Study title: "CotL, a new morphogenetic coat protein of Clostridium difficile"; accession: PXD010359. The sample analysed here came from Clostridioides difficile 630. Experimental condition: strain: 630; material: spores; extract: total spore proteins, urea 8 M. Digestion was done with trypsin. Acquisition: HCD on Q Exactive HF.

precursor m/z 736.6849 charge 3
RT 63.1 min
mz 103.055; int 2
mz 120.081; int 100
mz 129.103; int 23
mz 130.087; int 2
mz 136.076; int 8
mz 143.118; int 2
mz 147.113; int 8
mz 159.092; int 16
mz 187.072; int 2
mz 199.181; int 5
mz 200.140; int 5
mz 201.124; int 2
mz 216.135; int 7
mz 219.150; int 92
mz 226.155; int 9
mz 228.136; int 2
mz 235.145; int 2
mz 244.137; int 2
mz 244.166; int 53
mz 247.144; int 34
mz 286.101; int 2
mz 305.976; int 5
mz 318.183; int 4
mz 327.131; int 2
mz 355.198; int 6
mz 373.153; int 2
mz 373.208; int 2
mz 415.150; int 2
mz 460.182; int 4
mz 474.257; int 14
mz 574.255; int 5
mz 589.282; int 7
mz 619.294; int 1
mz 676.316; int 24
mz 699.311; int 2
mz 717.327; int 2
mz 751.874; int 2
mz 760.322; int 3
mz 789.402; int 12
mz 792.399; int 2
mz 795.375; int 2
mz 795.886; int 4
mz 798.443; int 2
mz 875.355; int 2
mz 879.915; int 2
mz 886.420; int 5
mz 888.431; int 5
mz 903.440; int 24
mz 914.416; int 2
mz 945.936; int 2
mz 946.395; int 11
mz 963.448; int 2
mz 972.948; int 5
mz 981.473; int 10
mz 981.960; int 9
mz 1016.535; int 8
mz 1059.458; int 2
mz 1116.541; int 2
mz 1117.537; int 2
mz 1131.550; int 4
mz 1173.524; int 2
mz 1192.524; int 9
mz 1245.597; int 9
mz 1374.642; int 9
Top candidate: FVADWSKENDINLSDTEPK, probability 99%
PTMs: none | Elemental formula: C97H146N24O35 | Monoisotopic mass: 2207.0382 Da | Share of listed intensity explained: 87% | Protein match: Glutamate synthase (aspB1, Q18C58) | Location: 119-137 | Species: Clostridioides difficile | Precursor neutral mass: 2207.033 Da
Assignments:
ion	m/z
y1+	147.113
y2+	244.166
y3+	373.208
y4+	474.257
y5+	589.282
y6+	676.316
y7+	789.402
y8+	903.440
y9+	1016.535
y10+	1131.550
y11+	1245.597
y12+	1374.642
y13++	751.874
y14++	795.375
y15++	888.431
y16++	945.936
y17++	981.473
b2+	247.144
b3+	318.183
b5+	619.294
b8+	963.448
b10+	1192.524
y1-H2O+	129.103
y1-NH3+	130.087
y2-H2O+	226.155
y3-H2O+	355.198
y8-NH3+	886.420
y15-NH3++	879.915
y17-NH3++	972.948
a2+	219.150
int(AD)	187.072
int(IN-CO)	200.140
int(LS)	201.124
int(SK)	216.135
int(IN)	228.136
int(ADW)	373.153
int(ADWS)	460.182
imm F	120.081
imm W	159.092